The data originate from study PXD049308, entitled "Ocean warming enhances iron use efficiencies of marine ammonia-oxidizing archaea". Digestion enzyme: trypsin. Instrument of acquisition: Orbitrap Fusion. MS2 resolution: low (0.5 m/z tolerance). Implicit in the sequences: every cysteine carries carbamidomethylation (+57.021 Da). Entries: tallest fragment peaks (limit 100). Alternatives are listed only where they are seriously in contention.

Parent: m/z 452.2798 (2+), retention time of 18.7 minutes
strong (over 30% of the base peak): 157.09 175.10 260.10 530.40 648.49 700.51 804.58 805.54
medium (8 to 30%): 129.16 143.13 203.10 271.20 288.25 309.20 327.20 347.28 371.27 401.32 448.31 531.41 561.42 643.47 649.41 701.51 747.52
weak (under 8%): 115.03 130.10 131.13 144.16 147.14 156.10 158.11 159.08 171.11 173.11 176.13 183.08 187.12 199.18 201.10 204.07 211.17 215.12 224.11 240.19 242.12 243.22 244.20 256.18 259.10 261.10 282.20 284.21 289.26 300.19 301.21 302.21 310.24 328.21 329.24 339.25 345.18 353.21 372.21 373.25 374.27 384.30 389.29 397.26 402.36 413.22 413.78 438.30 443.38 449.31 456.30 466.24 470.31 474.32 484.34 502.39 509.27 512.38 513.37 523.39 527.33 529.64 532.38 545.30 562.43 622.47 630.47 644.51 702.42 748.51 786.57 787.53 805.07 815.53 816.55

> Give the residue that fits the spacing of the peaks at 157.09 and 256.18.
A difference of 99.09 is observed; it matches valine (V), residue mass 99.07.

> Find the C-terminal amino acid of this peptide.
K, that is, lysine.

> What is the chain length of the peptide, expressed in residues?
9 residues in total.

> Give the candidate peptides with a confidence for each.
VGVSITSIK
Confidence: 99%

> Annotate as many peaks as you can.
y1 (147.14) | y2 (260.10) | y3 (347.28) | y4 (448.31) | y5 (561.42) | y6 (648.49) | y7 (747.52) | y8 (804.58) | b2 (157.09) | b3 (256.18) | b5 (456.30) | y2-NH3 (243.22) | y6-H2O (630.47) | y8-H2O (786.57) | b5-H2O (438.30) | a2 or y1-H2O (129.16) | y4 13C (449.31) | y5 13C (562.43) | y6 13C (649.41) | y7 13C (748.51)

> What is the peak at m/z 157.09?
Assignment for m/z 157.09: b2, i.e. the first 2 residues (VG), charge 1+.